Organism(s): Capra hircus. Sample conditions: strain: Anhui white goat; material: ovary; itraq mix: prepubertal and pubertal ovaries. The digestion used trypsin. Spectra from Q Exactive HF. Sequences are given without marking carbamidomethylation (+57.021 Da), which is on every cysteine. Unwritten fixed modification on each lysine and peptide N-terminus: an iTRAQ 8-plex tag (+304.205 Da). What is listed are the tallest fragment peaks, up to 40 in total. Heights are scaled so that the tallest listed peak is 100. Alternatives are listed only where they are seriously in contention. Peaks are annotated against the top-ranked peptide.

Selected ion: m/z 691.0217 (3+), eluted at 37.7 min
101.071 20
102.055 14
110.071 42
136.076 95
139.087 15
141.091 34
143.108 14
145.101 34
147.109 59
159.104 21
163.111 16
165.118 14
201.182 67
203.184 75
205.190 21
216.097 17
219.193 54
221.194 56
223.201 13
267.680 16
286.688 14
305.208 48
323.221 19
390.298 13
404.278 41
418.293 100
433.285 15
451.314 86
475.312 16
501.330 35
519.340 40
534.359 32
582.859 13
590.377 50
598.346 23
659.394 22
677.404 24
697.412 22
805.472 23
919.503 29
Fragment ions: 418.293 -> b1 | 136.076 -> Y immonium | 451.314 -> y1 | 590.377 -> b3 | 305.208 -> tag ion | 519.340 -> b2 | 501.330 -> b2-H2O | 919.503 -> b6 | 677.404 -> b4 | 805.472 -> b5 | 598.346 -> y2 | 659.394 -> b4-H2O | 697.412 -> y3-CH4SO | 101.071 -> Q immonium | 102.055 -> E immonium | 390.298 -> a1
Top hit: LTASQNFDEYM(ox)K
Confidence: almost certain
Formula: C77[13C]14H143N21[15N]2O29S; Theoretical neutral mass: 2070.0553 Da; Error: -5.8 ppm; Intensity explained: 47%; Cleavages seen: 8 of 11; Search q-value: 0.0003; From protein: Fatty acid binding protein 7 (FABP7, A0A452FX97); Position in protein: 11-22; Protein's organism: Capra hircus; Neutral mass: 2070.043 Da; Order not shown by the fragments: F7-Y10